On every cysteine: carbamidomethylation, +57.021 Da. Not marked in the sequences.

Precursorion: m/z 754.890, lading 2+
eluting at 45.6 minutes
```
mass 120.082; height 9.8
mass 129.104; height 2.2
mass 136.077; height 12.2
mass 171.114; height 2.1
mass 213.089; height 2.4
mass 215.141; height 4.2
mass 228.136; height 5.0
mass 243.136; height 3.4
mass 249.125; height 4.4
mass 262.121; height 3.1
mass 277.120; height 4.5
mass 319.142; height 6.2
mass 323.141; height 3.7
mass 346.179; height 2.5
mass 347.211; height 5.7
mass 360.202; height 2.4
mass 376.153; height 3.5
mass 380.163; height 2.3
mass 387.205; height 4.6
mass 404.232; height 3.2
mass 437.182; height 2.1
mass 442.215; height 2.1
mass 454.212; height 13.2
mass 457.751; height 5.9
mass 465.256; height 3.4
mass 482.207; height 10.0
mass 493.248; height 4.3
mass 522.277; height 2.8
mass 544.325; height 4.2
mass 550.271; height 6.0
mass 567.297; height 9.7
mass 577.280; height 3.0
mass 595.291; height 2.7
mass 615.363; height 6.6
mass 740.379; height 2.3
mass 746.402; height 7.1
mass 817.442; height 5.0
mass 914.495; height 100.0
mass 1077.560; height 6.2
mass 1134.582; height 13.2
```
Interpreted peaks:
ion	m/z
immonium F	120.082
immonium Y	136.077
b2	171.114
b3	228.136
int GGF	262.121
int GGFG	319.142
y3	360.202
int PAMAA	442.215
y9^2	457.751
y5	544.325
a6	567.297
b6-18	577.280
b6	595.291
y6	615.363
y7	746.402
y8	817.442
y9	914.495
y10	1077.560
y11	1134.582
Peptide call: IGGFGYPAMAAINAR
P(correct): 0.99
Could also be: none found
Source protein: Protein disulfide-isomerase A6 (PDIA6, Q15084)
Residues: 351-365
Taxon: Homo sapiens
Measured neutral mass: 1507.765 Da
Order taken from the database: I1-G2, A11-I12, N13-R15

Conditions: The sample was sourced from Homo sapiens. Which fragmentation method? HCD.